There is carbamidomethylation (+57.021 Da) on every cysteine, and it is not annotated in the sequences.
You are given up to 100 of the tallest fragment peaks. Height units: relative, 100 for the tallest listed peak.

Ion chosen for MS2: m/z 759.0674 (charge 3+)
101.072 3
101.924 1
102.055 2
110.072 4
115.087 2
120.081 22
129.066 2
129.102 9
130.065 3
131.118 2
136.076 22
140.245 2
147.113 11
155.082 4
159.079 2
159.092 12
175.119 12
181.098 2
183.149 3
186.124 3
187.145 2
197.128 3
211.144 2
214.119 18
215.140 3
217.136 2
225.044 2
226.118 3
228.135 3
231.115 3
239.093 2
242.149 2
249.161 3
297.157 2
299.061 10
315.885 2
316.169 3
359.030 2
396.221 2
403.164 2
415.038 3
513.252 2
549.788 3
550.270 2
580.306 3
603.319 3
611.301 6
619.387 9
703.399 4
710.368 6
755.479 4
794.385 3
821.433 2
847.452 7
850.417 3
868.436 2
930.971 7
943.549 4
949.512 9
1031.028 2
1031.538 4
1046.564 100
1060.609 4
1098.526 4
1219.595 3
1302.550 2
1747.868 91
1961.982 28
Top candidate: ITHCVVGTFTLPGASDFVVVR 90%
Formula: C103H163N27O29S | Bonds covered: 8 of 20 | Protein: Uncharacterized protein (Tb07.21H15.460, Q57XR8) | Taxon: Trypanosoma brucei | Measured neutral mass: 2274.180 Da | Residues the ladder does not order: I1-T2, H3-V5, G7-T8, F9-L11, G13-D16, F17-V20
Fragment assignments: 1046.564 = y10; 120.081 = immonium F; 175.119 = y1; 619.387 = y5; 949.512 = y9; 710.368 = b6; 611.301 = b5; 1031.538 = y19^2+ iso1; 110.072 = immonium H; 226.118 = internal-PGA; 215.140 = b2; 850.417 = b8-18; 197.128 = b2-18; 868.436 = b8; 1031.028 = y19^2+; 187.145 = a2

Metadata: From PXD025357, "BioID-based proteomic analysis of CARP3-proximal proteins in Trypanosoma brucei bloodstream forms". The biological source of the sample is Trypanosoma brucei. Sample details: material: cells; time: bloodstream form. The peptides come from proteins digested with trypsin. The spectra were recorded on Q Exactive. Note that fragments of known charge are reported as if singly charged.